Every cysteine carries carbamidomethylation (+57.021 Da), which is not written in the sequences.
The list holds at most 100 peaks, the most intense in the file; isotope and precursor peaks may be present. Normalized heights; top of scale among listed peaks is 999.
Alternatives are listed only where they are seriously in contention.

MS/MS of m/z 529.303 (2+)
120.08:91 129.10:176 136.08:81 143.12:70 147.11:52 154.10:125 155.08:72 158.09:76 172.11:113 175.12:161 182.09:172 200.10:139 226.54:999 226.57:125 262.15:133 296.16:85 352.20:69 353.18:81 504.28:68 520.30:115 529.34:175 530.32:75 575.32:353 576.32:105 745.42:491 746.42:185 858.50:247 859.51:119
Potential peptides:
- QAIGIALESR | 99%
Modifications: none | Elemental formula: C45H80N14O15 | Matched intensity: 57% | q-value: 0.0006 | Precursor neutral mass: 1056.591 Da | Residues whose order the peaks leave open: Q1-A2, G4-I5, L7-E8
Peak identities: y1-NH3 158.09, a2 172.11, y1 175.12, b2-H2O 182.09, b2 200.10, y2 262.15, b3-NH3 296.16, b4-H2O 352.20, b4-NH3 353.18, y4 504.28, prec-H2O 2+ 520.30, y5 575.32, y5 isotope 576.32, y7 745.42, y7 isotope 746.42, y8 858.50, y8 isotope 859.51

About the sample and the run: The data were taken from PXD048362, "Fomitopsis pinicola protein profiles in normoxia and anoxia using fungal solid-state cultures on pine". The sample derives from Fomitopsis pinicola. Proteolysis was carried out with trypsin. Measured on Orbitrap Exploris 480.